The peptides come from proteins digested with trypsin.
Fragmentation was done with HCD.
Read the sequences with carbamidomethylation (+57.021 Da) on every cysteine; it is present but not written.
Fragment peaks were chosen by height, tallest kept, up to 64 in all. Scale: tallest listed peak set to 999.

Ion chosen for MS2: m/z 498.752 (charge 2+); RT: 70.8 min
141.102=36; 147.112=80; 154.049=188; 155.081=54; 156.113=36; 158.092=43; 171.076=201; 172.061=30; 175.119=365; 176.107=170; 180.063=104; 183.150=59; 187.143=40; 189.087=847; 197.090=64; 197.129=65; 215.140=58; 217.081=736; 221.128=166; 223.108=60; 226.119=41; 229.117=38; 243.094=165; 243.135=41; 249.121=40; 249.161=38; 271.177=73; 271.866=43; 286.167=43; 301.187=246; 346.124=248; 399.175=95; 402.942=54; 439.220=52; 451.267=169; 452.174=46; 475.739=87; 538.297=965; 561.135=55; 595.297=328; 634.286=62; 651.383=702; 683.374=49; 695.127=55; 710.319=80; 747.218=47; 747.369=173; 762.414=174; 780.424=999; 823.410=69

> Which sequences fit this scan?
SEEISYLR (0.99)

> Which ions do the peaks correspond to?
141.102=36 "none"; 147.112=80 "none"; 154.049=188 "none"; 155.081=54 "none"; 156.113=36 "none"; 158.092=43 "y1-NH3"; 171.076=201 "none"; 172.061=30 "none"; 175.119=365 "y1"; 176.107=170 "none"; 180.063=104 "none"; 183.150=59 "none"; 187.143=40 "none"; 189.087=847 "a2"; 197.090=64 "none"; 197.129=65 "none"; 215.140=58 "int EI-CO"; 217.081=736 "b2"; 221.128=166 "none"; 223.108=60 "none"; 226.119=41 "none"; 229.117=38 "none"; 243.094=165 "none"; 243.135=41 "int EI"; 249.121=40 "none"; 249.161=38 "none"; 271.177=73 "y2-NH3"; 271.866=43 "none"; 286.167=43 "none"; 301.187=246 "none"; 346.124=248 "b3"; 399.175=95 "none"; 402.942=54 "none"; 439.220=52 "none"; 451.267=169 "y3"; 452.174=46 "none"; 475.739=87 "none"; 538.297=965 "y4"; 561.135=55 "none"; 595.297=328 "none"; 634.286=62 "none"; 651.383=702 "y5"; 683.374=49 "none"; 695.127=55 "none"; 710.319=80 "none"; 747.218=47 "none"; 747.369=173 "none"; 762.414=174 "y6-H2O"; 780.424=999 "y6"; 823.410=69 "none"

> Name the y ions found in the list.
y1, y3, y4, y5 and y6.

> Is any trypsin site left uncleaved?
There are none.